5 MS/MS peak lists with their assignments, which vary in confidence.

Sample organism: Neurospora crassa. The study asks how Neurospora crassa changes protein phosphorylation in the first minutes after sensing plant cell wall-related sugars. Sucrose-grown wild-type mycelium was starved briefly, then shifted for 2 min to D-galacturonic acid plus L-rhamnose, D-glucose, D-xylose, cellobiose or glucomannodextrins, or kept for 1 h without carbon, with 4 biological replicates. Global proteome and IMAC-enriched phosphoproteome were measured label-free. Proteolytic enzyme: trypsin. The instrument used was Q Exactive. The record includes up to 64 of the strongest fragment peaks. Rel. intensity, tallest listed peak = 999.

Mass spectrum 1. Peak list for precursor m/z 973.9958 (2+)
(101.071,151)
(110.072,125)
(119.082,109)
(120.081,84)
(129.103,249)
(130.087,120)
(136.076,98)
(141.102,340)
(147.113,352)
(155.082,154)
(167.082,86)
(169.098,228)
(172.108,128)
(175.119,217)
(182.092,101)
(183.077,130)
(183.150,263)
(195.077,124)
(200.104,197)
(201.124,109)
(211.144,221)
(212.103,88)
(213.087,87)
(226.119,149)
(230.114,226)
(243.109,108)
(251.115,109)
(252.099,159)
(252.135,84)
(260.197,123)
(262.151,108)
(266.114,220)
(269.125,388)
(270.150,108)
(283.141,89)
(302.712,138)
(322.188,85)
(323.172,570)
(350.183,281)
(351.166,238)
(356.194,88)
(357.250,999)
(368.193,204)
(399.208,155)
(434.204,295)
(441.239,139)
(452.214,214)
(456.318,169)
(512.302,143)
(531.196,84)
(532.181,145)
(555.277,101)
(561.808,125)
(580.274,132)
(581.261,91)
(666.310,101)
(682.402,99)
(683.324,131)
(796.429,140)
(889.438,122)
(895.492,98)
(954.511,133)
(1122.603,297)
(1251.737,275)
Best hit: QAS[Phospho]VTEPTLENQIVPLK [toss-up, 55%]; or QASVT[Phospho]EPTLENQIVPLK [toss-up, 40%]
The doubt is over which residue is modified.
Species: Neurospora crassa
Observed mass: 1945.977 Da
Matched peaks, assuming the first:
(101.071,151) "a1"
(110.072,125) "unknown"
(119.082,109) "unknown"
(120.081,84) "unknown"
(129.103,249) "y1-H2O"
(130.087,120) "y1-NH3"
(136.076,98) "unknown"
(141.102,340) "unknown"
(147.113,352) "y1"
(155.082,154) "unknown"
(167.082,86) "unknown"
(169.098,228) "unknown"
(172.108,128) "a2"
(175.119,217) "unknown"
(182.092,101) "b2-H2O"
(183.077,130) "b2-NH3"
(183.150,263) "unknown"
(195.077,124) "unknown"
(200.104,197) "b2"
(201.124,109) "unknown"
(211.144,221) "unknown"
(212.103,88) "unknown"
(213.087,87) "unknown"
(226.119,149) "unknown"
(230.114,226) "unknown"
(243.109,108) "unknown"
(251.115,109) "unknown"
(252.099,159) "unknown"
(252.135,84) "unknown"
(260.197,123) "y2"
(262.151,108) "unknown"
(266.114,220) "unknown"
(269.125,388) "b3-H3PO4"
(270.150,108) "unknown"
(283.141,89) "unknown"
(302.712,138) "unknown"
(322.188,85) "unknown"
(323.172,570) "unknown"
(350.183,281) "unknown"
(351.166,238) "unknown"
(356.194,88) "NQI internal"
(357.250,999) "y3"
(368.193,204) "b4-H3PO4"
(399.208,155) "unknown"
(434.204,295) "unknown"
(441.239,139) "unknown"
(452.214,214) "unknown"
(456.318,169) "y4"
(512.302,143) "unknown"
(531.196,84) "unknown"
(532.181,145) "unknown"
(555.277,101) "PTLEN internal"
(561.808,125) "unknown"
(580.274,132) "unknown"
(581.261,91) "unknown"
(666.310,101) "unknown"
(682.402,99) "unknown"
(683.324,131) "unknown"
(796.429,140) "unknown"
(889.438,122) "unknown"
(895.492,98) "unknown"
(954.511,133) "unknown"
(1122.603,297) "unknown"
(1251.737,275) "y11"

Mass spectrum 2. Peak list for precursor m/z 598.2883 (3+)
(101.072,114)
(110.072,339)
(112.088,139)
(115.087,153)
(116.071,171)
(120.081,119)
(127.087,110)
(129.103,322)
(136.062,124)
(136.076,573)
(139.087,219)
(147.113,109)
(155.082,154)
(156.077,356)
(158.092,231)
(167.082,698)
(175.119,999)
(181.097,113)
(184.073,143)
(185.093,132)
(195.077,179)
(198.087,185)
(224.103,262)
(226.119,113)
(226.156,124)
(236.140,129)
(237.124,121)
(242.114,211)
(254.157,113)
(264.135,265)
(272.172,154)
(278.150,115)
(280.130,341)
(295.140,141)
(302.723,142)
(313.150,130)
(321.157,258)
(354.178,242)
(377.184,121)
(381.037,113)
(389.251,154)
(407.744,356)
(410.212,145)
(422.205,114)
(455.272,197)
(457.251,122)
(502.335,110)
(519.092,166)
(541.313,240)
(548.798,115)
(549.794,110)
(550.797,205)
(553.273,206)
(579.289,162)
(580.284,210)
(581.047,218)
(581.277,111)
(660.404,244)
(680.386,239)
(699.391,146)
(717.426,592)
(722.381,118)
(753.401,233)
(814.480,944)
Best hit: [Acetyl]-ATT[Phospho]PPTNSSPGGTITLR [toss-up, 40%]; or [Acetyl]-ATTPPTNSS[Phospho]PGGTITLR [long shot, 25%]; or [Acetyl]-AT[Phospho]TPPTNSSPGGTITLR [long shot, 10%]; or [Acetyl]-ATTPPTNS[Phospho]SPGGTITLR [long shot, 10%]; or another sequence or form [long shot, 15%]
The doubt is over which residue is modified.
Observed mass: 1791.843 Da
Matched peaks, assuming the first:
(101.072,114) "unknown"
(110.072,339) "unknown"
(112.088,139) "immonium R-NH3"
(115.087,153) "unknown"
(116.071,171) "unknown"
(120.081,119) "unknown"
(127.087,110) "unknown"
(129.103,322) "unknown"
(136.062,124) "unknown"
(136.076,573) "unknown"
(139.087,219) "unknown"
(147.113,109) "unknown"
(155.082,154) "unknown"
(156.077,356) "unknown"
(158.092,231) "y1-NH3"
(167.082,698) "unknown"
(175.119,999) "y1"
(181.097,113) "unknown"
(184.073,143) "unknown"
(185.093,132) "unknown"
(195.077,179) "unknown"
(198.087,185) "unknown"
(224.103,262) "SPG-H2O internal"
(226.119,113) "unknown"
(226.156,124) "unknown"
(236.140,129) "unknown"
(237.124,121) "unknown"
(242.114,211) "SPG internal"
(254.157,113) "unknown"
(264.135,265) "unknown"
(272.172,154) "unknown"
(278.150,115) "unknown"
(280.130,341) "unknown"
(295.140,141) "PTN-H2O internal"
(302.723,142) "unknown"
(313.150,130) "PTN internal"
(321.157,258) "unknown"
(354.178,242) "unknown"
(377.184,121) "unknown"
(381.037,113) "unknown"
(389.251,154) "y3"
(407.744,356) "y8 2+"
(410.212,145) "unknown"
(422.205,114) "unknown"
(455.272,197) "unknown"
(457.251,122) "unknown"
(502.335,110) "y4"
(519.092,166) "unknown"
(541.313,240) "unknown"
(548.798,115) "unknown"
(549.794,110) "unknown"
(550.797,205) "unknown"
(553.273,206) "unknown"
(579.289,162) "unknown"
(580.284,210) "unknown"
(581.047,218) "unknown"
(581.277,111) "unknown"
(660.404,244) "y6"
(680.386,239) "unknown"
(699.391,146) "unknown"
(717.426,592) "y7"
(722.381,118) "unknown"
(753.401,233) "unknown"
(814.480,944) "y8"

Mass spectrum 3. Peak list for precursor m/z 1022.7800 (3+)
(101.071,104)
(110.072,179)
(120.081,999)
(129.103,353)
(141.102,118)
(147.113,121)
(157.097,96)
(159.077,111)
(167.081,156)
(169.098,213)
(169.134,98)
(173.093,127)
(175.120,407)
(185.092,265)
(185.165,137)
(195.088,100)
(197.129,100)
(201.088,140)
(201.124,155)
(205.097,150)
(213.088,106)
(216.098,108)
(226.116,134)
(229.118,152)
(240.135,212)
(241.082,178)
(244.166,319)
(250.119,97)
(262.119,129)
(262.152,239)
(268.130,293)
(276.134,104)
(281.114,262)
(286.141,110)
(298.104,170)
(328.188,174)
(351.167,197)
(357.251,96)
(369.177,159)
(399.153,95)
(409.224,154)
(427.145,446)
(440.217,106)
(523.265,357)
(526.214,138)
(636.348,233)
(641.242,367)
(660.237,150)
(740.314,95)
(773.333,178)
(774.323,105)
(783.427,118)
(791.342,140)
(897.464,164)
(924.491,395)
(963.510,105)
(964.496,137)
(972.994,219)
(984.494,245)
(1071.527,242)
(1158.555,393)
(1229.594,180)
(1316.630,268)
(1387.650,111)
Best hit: MDS[Phospho]FNTIGFAEPSTTASASSSNFINFSR [toss-up, 60%]; or MDSFNT[Phospho]IGFAEPSTTASASSSNFINFSR [long shot, 35%]
The doubt is over which residue is modified.
Species: Neurospora crassa
Observed mass: 3065.318 Da
Matched peaks, assuming the first:
(101.071,104) "unknown"
(110.072,179) "unknown"
(120.081,999) "immonium F"
(129.103,353) "unknown"
(141.102,118) "unknown"
(147.113,121) "unknown"
(157.097,96) "unknown"
(159.077,111) "unknown"
(167.081,156) "unknown"
(169.098,213) "unknown"
(169.134,98) "unknown"
(173.093,127) "unknown"
(175.120,407) "y1"
(185.092,265) "unknown"
(185.165,137) "unknown"
(195.088,100) "unknown"
(197.129,100) "unknown"
(201.088,140) "unknown"
(201.124,155) "unknown"
(205.097,150) "unknown"
(213.088,106) "unknown"
(216.098,108) "unknown"
(226.116,134) "unknown"
(229.118,152) "unknown"
(240.135,212) "unknown"
(241.082,178) "unknown"
(244.166,319) "unknown"
(250.119,97) "unknown"
(262.119,129) "unknown"
(262.152,239) "y2"
(268.130,293) "PST-H2O internal"
(276.134,104) "GFA internal"
(281.114,262) "unknown"
(286.141,110) "PST internal"
(298.104,170) "unknown"
(328.188,174) "unknown"
(351.167,197) "unknown"
(357.251,96) "unknown"
(369.177,159) "unknown"
(399.153,95) "unknown"
(409.224,154) "y3"
(427.145,446) "unknown"
(440.217,106) "unknown"
(523.265,357) "y4"
(526.214,138) "unknown"
(636.348,233) "y5"
(641.242,367) "unknown"
(660.237,150) "unknown"
(740.314,95) "unknown"
(773.333,178) "unknown"
(774.323,105) "unknown"
(783.427,118) "y6"
(791.342,140) "b7-H3PO4"
(897.464,164) "y7"
(924.491,395) "unknown"
(963.510,105) "unknown"
(964.496,137) "unknown"
(972.994,219) "unknown"
(984.494,245) "y8"
(1071.527,242) "y9"
(1158.555,393) "y10"
(1229.594,180) "y11"
(1316.630,268) "y12"
(1387.650,111) "y13"

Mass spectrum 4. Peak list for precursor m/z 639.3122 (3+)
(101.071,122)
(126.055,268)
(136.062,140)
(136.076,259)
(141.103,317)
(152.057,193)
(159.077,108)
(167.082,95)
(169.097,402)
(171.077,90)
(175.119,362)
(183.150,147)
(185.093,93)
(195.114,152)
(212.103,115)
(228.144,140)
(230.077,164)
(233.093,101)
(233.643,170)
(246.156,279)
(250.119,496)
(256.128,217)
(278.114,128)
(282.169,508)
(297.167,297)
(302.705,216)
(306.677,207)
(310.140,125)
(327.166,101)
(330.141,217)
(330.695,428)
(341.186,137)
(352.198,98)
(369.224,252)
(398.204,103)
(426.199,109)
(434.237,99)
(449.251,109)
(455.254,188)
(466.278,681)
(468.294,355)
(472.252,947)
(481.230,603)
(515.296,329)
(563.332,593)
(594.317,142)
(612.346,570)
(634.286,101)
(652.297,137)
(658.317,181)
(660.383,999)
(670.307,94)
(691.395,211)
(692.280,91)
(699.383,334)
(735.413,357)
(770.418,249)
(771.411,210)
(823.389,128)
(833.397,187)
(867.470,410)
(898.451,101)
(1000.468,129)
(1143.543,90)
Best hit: ASTPETT[Phospho]PLAPASPPATAR [toss-up, 45%]; or AST[Phospho]PETTPLAPASPPATAR [long shot, 35%]; or ASTPET[Phospho]TPLAPASPPATAR [long shot, 15%]
The doubt is over which residue is modified.
Species: Neurospora crassa
Observed mass: 1914.915 Da
Matched peaks, assuming the first:
(101.071,122) "unknown"
(126.055,268) "unknown"
(136.062,140) "unknown"
(136.076,259) "unknown"
(141.103,317) "unknown"
(152.057,193) "unknown"
(159.077,108) "b2"
(167.082,95) "unknown"
(169.097,402) "unknown"
(171.077,90) "unknown"
(175.119,362) "y1"
(183.150,147) "unknown"
(185.093,93) "unknown"
(195.114,152) "unknown"
(212.103,115) "unknown"
(228.144,140) "y2-H2O"
(230.077,164) "unknown"
(233.093,101) "unknown"
(233.643,170) "unknown"
(246.156,279) "y2"
(250.119,496) "unknown"
(256.128,217) "unknown"
(278.114,128) "unknown"
(282.169,508) "unknown"
(297.167,297) "unknown"
(302.705,216) "unknown"
(306.677,207) "y6 2+"
(310.140,125) "unknown"
(327.166,101) "unknown"
(330.141,217) "unknown"
(330.695,428) "unknown"
(341.186,137) "y7-H2O 2+"
(352.198,98) "unknown"
(369.224,252) "unknown"
(398.204,103) "unknown"
(426.199,109) "unknown"
(434.237,99) "y9 2+"
(449.251,109) "unknown"
(455.254,188) "unknown"
(466.278,681) "unknown"
(468.294,355) "unknown"
(472.252,947) "unknown"
(481.230,603) "unknown"
(515.296,329) "y5"
(563.332,593) "unknown"
(594.317,142) "unknown"
(612.346,570) "y6"
(634.286,101) "unknown"
(652.297,137) "unknown"
(658.317,181) "unknown"
(660.383,999) "unknown"
(670.307,94) "b7-H3PO4"
(691.395,211) "unknown"
(692.280,91) "unknown"
(699.383,334) "y7"
(735.413,357) "unknown"
(770.418,249) "y8"
(771.411,210) "unknown"
(823.389,128) "unknown"
(833.397,187) "unknown"
(867.470,410) "y9"
(898.451,101) "unknown"
(1000.468,129) "unknown"
(1143.543,90) "unknown"

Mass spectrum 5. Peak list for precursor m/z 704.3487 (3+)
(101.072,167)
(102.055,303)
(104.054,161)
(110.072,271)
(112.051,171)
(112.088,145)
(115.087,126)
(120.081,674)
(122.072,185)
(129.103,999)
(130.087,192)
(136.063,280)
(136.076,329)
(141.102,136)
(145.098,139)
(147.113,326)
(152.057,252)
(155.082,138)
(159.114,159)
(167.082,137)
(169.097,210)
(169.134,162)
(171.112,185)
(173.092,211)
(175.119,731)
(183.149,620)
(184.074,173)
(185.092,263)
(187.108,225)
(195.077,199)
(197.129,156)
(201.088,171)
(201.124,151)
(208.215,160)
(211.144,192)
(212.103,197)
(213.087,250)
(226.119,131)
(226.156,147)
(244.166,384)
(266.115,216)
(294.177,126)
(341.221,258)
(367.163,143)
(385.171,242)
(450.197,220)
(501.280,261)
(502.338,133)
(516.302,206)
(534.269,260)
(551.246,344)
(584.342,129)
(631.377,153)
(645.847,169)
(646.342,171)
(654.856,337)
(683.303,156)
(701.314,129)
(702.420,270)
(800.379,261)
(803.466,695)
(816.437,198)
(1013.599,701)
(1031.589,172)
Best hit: [Acetyl]-S[Phospho]TATTTNVAEPITAETILR [toss-up, 40%]; or [Acetyl]-STAT[Phospho]TTNVAEPITAETILR [long shot, 25%]; or [Acetyl]-ST[Phospho]ATTTNVAEPITAETILR [long shot, 20%]; or [Acetyl]-STATT[Phospho]TNVAEPITAETILR [long shot, 5%]
The doubt is over which residue is modified.
Species: Neurospora crassa
Observed mass: 2110.024 Da
Matched peaks, assuming the first:
(101.072,167) "unknown"
(102.055,303) "immonium E"
(104.054,161) "unknown"
(110.072,271) "unknown"
(112.051,171) "unknown"
(112.088,145) "immonium R-NH3"
(115.087,126) "unknown"
(120.081,674) "unknown"
(122.072,185) "unknown"
(129.103,999) "unknown"
(130.087,192) "unknown"
(136.063,280) "unknown"
(136.076,329) "unknown"
(141.102,136) "unknown"
(145.098,139) "unknown"
(147.113,326) "unknown"
(152.057,252) "unknown"
(155.082,138) "unknown"
(159.114,159) "unknown"
(167.082,137) "unknown"
(169.097,210) "unknown"
(169.134,162) "unknown"
(171.112,185) "unknown"
(173.092,211) "unknown"
(175.119,731) "y1"
(183.149,620) "unknown"
(184.074,173) "unknown"
(185.092,263) "unknown"
(187.108,225) "unknown"
(195.077,199) "unknown"
(197.129,156) "unknown"
(201.088,171) "unknown"
(201.124,151) "unknown"
(208.215,160) "unknown"
(211.144,192) "unknown"
(212.103,197) "unknown"
(213.087,250) "b2-H3PO4"
(226.119,131) "unknown"
(226.156,147) "unknown"
(244.166,384) "unknown"
(266.115,216) "unknown"
(294.177,126) "unknown"
(341.221,258) "unknown"
(367.163,143) "unknown"
(385.171,242) "b4-H3PO4"
(450.197,220) "unknown"
(501.280,261) "unknown"
(502.338,133) "y4"
(516.302,206) "unknown"
(534.269,260) "unknown"
(551.246,344) "unknown"
(584.342,129) "unknown"
(631.377,153) "y5"
(645.847,169) "unknown"
(646.342,171) "unknown"
(654.856,337) "unknown"
(683.303,156) "unknown"
(701.314,129) "b7-H3PO4"
(702.420,270) "y6"
(800.379,261) "b8-H3PO4"
(803.466,695) "y7"
(816.437,198) "unknown"
(1013.599,701) "y9"
(1031.589,172) "unknown"